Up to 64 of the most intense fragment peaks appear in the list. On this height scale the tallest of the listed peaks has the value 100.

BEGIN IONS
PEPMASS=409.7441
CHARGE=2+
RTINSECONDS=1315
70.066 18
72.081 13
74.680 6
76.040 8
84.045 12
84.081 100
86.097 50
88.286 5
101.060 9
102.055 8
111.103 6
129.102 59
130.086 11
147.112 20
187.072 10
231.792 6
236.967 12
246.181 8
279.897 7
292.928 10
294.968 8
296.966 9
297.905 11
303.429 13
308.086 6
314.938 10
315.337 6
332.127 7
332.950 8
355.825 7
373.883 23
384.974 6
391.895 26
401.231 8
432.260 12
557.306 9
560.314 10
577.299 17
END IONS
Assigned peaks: 72.08 imm. V, 84.05 imm. E-H2O, 84.08 imm. K-NH3, 86.10 imm. L/I, 102.06 imm. E, 129.10 y1-H2O, 130.09 y1-NH3, 147.11 y1, 246.18 y2, 332.13 AEM internal, 401.23 precursor-NH3²⁺, 577.30 y5
Peptide: KIAEMVK (probable)
PTMs: none; Theoretical neutral mass: 817.4732 Da; Precursor error: +0.6 ppm; Backbone bonds with an ion: 3 of 6; Protein match: UDP-N-acetylmuramoyl-tripeptide--D-alanyl-D-alanine ligase (murF, A0ABM5M5L4); Neutral mass: 817.474 Da; Order not shown by the fragments: K1-I2, A3-M5

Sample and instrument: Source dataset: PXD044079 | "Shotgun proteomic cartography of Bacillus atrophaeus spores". The sample originates from Bacillus atrophaeus ATCC 9372. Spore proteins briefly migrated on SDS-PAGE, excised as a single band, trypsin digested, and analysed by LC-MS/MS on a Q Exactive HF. Sample conditions: strain: ATCC 9372; material: spores; extract: SDS-PAGE single band, trypsin digest. Protein cleavage by trypsin. The measurements were made on Q Exactive HF.